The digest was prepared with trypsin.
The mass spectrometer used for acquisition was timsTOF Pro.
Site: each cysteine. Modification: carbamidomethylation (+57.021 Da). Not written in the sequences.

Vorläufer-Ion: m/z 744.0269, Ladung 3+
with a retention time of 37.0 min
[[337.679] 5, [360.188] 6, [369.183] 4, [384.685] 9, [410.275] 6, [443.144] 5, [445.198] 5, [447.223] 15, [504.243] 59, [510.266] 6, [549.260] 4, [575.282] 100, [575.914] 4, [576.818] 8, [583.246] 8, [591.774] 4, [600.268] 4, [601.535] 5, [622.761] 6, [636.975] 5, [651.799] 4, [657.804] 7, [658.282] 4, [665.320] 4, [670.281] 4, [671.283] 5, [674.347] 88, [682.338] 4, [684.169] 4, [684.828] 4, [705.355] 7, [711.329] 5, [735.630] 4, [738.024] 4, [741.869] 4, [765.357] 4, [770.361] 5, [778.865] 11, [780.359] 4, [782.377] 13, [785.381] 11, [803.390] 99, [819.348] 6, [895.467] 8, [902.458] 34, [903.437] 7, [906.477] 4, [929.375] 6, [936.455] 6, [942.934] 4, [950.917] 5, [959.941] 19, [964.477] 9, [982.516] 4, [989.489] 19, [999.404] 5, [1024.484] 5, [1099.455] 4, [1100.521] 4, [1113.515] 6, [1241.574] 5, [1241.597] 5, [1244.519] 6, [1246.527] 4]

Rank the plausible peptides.
ALKPPCDLSMQSVEVAGSGGAR, 99%

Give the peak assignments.
y4	360.19
y5	447.22
y6	504.24
y7	575.28
y8	674.35
y8^2	337.68
y9	803.39
y10	902.46
y11	989.49
b4	410.28
b7	782.38
b8	895.47
b10	1113.52
b11	1241.60
b14^2	778.87
y9-H2O	785.38
y12-NH3	1100.52
y19-NH3^2	950.92
b7-NH3	765.36
b9-H2O	964.48
b13-H2O^2	705.36
b14-NH3^2	770.36
precursor-H2O^3	738.02
int(PPCDL)	583.25
int(PPCDLS)	670.28